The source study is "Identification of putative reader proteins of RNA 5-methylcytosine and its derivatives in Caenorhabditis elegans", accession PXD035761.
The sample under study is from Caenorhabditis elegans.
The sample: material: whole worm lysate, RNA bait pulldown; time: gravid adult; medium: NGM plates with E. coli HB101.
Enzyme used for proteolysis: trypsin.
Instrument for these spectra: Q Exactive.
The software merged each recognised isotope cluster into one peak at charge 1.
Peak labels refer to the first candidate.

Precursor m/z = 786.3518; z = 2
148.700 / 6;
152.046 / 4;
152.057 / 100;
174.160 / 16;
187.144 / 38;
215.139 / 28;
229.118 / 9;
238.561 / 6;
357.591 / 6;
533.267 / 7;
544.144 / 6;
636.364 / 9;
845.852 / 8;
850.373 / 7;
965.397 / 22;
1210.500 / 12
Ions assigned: {"533.267": "y4", "850.373": "y7 +MAD", "965.397": "y8 +D", "1210.500": "y11 +SSA", "215.139": "b2 +TL", "187.144": "a2"}
Peptide: TLFSSADMADETQR
Match confidence: highly likely, 90%
Theoretical neutral mass: 1570.6933 Da
Matched intensity: 41%
Bonds covered: 5 of 13
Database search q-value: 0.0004
Protein's organism: Caenorhabditis elegans
Measured neutral mass: 1570.689 Da